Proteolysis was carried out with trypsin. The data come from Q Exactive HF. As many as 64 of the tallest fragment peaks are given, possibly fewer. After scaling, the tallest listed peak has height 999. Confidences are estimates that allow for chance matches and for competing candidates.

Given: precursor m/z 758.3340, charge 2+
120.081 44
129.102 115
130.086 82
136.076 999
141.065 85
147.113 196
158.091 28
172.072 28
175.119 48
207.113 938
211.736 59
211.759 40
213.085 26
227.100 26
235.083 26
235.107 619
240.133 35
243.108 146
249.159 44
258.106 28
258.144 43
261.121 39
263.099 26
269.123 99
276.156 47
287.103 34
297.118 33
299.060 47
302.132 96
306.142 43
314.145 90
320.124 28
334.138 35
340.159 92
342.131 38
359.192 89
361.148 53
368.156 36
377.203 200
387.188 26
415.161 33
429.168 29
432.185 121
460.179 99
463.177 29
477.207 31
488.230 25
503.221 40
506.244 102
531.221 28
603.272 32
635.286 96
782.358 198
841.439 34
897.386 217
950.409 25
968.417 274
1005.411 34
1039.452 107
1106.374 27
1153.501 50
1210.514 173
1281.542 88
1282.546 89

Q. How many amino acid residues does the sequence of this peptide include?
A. 14 amino acid residues.

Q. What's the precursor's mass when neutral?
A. Applying (m/z − 1.00728) × 2 yields 1514.653 Da.

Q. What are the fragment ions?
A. 147.113 (y1), 276.156 (y2), 377.203 (y3), 506.244 (y4), 635.286 (y5), 782.358 (y6), 897.386 (y7), 968.417 (y8), 1039.452 (y9), 1153.501 (y10), 1210.514 (y11), 1281.542 (y12), 235.107 (b2), 306.142 (b3), 477.207 (b5), 129.102 (y1-H2O), 130.086 (y1-NH3), 258.144 (y2-H2O), 359.192 (y3-H2O), 488.230 (y4-H2O), 950.409 (y8-H2O), 460.179 (b5-NH3), 531.221 (b6-NH3), 207.113 (a2), 172.072 (int(GN)), 243.108 (int(AGN)), 258.106 (int(AAD)), 263.099 (int(DF)), 314.145 (int(AGNA)), 334.138 (int(ADF)), 463.177 (int(ADFE)), 120.081 (immonium F), 136.076 (immonium Y), 1282.546 (y12 iso1)

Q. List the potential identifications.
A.
- AYAGNAADFEETEK (0.99)

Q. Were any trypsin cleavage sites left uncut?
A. There are none.

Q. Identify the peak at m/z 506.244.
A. What appears at m/z 506.244 is y4, namely the last 4 residues (ETEK), charge 1+.

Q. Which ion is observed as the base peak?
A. That peak, m/z 136.076, is immonium Y: the immonium ion of tyrosine.

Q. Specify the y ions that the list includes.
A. y1, y2, y3, y4, y5, y6, y7, y8, y9, y10, y11 and y12.